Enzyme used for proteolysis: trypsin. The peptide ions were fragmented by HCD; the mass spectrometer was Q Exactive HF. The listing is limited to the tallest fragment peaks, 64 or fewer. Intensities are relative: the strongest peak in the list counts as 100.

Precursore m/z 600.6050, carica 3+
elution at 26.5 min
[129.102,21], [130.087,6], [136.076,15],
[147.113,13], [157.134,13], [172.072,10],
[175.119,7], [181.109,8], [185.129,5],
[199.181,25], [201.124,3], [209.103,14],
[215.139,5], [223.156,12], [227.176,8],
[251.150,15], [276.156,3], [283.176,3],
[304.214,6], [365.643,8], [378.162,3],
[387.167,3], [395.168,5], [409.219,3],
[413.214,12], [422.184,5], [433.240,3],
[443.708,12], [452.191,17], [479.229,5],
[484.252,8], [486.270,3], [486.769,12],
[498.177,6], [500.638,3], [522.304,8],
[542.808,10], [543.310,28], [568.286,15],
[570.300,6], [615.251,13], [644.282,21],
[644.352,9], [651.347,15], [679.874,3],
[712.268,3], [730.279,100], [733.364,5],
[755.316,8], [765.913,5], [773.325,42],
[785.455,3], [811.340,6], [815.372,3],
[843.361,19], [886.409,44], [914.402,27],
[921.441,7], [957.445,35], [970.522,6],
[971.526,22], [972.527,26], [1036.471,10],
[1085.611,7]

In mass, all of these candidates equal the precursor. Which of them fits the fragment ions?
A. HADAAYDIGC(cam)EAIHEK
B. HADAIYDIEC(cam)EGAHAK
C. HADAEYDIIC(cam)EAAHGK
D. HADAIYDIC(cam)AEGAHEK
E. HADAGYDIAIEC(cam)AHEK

Option E, HADAGYDIAIEC(cam)AHEK. Matched b and y ions by option: 8 for A, 3 for B, 3 for C, 6 for D and 20 for E.

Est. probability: 99%
Interpreted peaks: b7 (730.279), y7 (886.409), y6 (773.325), y8 (957.445), b9 (914.402), y5 (644.282), y1-H2O (129.102), b8 (843.361), b5 (452.191), imm(Y) (136.076), b2 (209.103), int(IA-CO) (157.134), b6 (615.251), y1 (147.113), y3 (413.214), y7++ (443.708), y4 (484.252), b7++ (365.643), a2 (181.109), y6-H2O (755.316), y1-NH3 (130.087), int(EC(cam)AH) (498.177), int(IA) (185.129), b4 (395.168), y8++ (479.229), b8++ (422.184), b7-H2O (712.268), a8 (815.372), y2 (276.156), y6-H2O++ (378.162), y6++ (387.167)